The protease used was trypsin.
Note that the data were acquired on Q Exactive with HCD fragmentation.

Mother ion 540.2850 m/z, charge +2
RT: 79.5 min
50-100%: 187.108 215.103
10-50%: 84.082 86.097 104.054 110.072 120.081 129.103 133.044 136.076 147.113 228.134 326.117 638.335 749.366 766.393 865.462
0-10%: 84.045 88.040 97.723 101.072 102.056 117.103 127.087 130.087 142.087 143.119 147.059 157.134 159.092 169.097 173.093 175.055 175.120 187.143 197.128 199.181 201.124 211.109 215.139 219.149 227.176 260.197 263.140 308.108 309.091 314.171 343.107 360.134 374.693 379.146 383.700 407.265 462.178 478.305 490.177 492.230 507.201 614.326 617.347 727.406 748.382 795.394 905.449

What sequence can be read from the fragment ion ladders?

A precursor at m/z 540.2850 with charge 2+ means a neutral mass of 1078.555 Da.

y series, C-terminal end first, starting from the mass of water plus a proton (19.018):
y1 147.113: +128.095 = K
y2 260.197: +113.084 = L/I
y3 407.265: +147.068 = F
y4 478.305: +71.040 = A
y5 638.335: +160.030 = C(+57.02)
y6 766.393: +128.058 = Q
y7 865.462: +99.069 = V
What remains between the final y ion and the whole peptide (MH+)? 214.10 = tentatively D + V, order unknown

From a start of one proton (1.007), the b ions read from the N-terminal end:
b2 215.103: +214.096 = tentatively D + V, order unknown
b3 314.171: +99.068 = V

Partial sequence: {214.096}VQC[+57.0215]AFLK. Read L as L or I.

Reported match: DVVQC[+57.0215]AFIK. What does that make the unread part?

The gap of 214.096 is DV, calculated 214.095.
The whole peptide comes to 1078.548 Da, against 1078.555 measured.

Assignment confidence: 99%
Fragment ions:
84.045	imm(Q-NH3)
84.082	imm(K-NH3)
86.097	imm(L/I)
88.040	a1
101.072	imm(Q)
120.081	imm(F)
129.103	y1-H2O
130.087	y1-NH3
133.044	imm(C(cam))
147.113	y1
187.108	a2
215.103	b2
228.134	internal-VQ
260.197	y2
314.171	b3
360.134	internal-QC[+57.0215]A
379.146	internal-C[+57.0215]AF
383.700	y6^2
407.265	y3
478.305	y4
492.230	internal-C[+57.0215]AFI
507.201	internal-QC[+57.0215]AF
638.335	y5
749.366	y6-NH3
766.393	y6
865.462	y7